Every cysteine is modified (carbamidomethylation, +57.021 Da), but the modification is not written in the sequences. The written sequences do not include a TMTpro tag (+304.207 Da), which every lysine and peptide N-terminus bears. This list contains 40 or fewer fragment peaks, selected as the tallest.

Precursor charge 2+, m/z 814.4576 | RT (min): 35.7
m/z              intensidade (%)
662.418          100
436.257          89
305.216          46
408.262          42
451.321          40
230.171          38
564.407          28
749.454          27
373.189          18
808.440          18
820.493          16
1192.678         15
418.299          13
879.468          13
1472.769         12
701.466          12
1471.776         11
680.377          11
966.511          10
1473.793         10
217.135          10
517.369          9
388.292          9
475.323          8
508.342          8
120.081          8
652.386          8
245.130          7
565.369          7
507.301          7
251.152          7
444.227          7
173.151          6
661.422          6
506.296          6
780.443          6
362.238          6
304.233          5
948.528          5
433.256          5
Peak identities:
- y1 +K, 451.321
- y2 +G, 508.342
- y3 +G, 565.369
- y4 +P, 662.418
- y5 +S, 749.454
- y6 +A, 820.493
- y7 +Q, 948.528
- y9 +PF, 1192.678
- b1 +M, 436.257
- b3 +PF, 680.377
- b4 +Q, 808.440
- b5 +A, 879.468
- b6 +S, 966.511
- a1, 408.262
- a3, 652.386
- a4, 780.443
- internal PF-CO, 217.135
- internal PF, 245.130
- internal PFQ, 373.189
- internal PFQA, 444.227
- immonium F, 120.081
- whole tag, 305.216
Assignment: MPFQASPGGK
Estimated confidence: very likely
Mods: only the fixed ones
Elemental formula: C61[13C]14H120N14[15N]4O19S
Monoisotopic mass: 1626.9049 Da
Cleavages seen: 8 of 9
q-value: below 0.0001
From protein: Methyl-CpG-binding protein 2 (Mecp2, Q9Z2D6)
Protein positions: 224-233

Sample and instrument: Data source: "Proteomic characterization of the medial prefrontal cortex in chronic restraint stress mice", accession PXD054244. The sample is from Mus musculus. Conditions of this sample: material: medial prefrontal cortex. The digestion used trypsin. MS instrument: Orbitrap Fusion Lumos.